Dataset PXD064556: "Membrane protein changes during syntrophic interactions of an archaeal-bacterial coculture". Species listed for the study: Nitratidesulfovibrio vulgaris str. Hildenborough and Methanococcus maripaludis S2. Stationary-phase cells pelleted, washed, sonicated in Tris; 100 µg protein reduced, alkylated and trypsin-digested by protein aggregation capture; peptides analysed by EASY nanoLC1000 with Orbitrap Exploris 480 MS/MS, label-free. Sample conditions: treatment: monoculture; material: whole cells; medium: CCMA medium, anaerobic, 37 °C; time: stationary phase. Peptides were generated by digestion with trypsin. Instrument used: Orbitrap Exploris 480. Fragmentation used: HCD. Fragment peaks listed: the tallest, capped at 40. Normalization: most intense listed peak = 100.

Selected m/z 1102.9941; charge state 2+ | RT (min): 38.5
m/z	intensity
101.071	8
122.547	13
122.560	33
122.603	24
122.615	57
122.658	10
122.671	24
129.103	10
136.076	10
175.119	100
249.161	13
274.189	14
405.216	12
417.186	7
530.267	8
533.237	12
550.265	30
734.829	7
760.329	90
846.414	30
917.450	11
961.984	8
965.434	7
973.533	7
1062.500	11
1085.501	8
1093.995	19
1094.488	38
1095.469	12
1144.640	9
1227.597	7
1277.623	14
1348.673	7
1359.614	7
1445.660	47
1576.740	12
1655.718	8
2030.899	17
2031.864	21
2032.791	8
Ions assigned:
mz,ion
175.119,y(1)
550.265,y(4)
846.414,y(7)
917.450,y(8)
1227.597,y(10)
1445.660,y(12)
405.216,b(3)
760.329,b(6)
1655.718,b(14)
533.237,y(4)-NH3
249.161,a(2)
1093.995,precursor-H2O 2+
1094.488,precursor-NH3 2+
101.071,Q immonium
136.076,Y immonium
Call: YIQFADSMYFAPAQPYDR with a sodium ion in place of a proton (+21.982 Da); the site is not settled
ID confidence: low, 40%
Other candidates: another sequence or form (low, 60%)